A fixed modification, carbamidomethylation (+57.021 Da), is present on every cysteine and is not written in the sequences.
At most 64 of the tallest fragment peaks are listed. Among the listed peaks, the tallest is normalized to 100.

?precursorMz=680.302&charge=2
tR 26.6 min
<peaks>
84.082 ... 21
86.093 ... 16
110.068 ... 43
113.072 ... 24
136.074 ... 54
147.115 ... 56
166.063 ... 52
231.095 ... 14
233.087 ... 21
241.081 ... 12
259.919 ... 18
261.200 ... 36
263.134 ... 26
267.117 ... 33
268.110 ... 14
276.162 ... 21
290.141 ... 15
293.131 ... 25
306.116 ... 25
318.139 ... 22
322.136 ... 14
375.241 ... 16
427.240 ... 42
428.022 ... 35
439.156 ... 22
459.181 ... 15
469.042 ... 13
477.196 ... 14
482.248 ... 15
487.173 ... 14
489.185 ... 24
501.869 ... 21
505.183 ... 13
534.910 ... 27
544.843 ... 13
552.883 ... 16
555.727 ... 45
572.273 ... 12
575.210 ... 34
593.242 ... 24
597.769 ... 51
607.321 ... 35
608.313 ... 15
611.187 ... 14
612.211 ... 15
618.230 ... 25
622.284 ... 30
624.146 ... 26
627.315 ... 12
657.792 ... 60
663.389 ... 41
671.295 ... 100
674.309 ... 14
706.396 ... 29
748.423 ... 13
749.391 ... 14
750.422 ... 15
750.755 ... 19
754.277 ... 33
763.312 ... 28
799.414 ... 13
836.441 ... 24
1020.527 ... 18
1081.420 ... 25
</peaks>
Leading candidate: [Formyl]-HTGDGDAAPSFTR
Match probability: 80%
Also possible: other (confidence 20%)
Explained peaks: 166.063 [b1] | 276.162 [y2] | 306.116 [b3-H2O] | 439.156 [b4] | 593.242 [b12²⁺] | 597.769 [y12²⁺] | 607.321 [y5] | 671.295 [precursor-H2O²⁺] | 749.391 [y7]

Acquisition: Biological source: Morus alba. Morus alba cell suspension cultures were elicited with methyl-beta-cyclodextrin plus methyl jasmonate to study stilbene biosynthesis. Elicited and control cultures were sampled over a time course, and label-free proteomics was run at 24, 48 and 72 hours alongside RNA-seq used to reannotate the genome. Recorded for this sample: material: suspension culture cells; extract: total protein, phenol extraction, tryptic digest. The proteins had been digested by trypsin. Run on 6550 iFunnel Q-TOF LC/MS, fragmented with CID.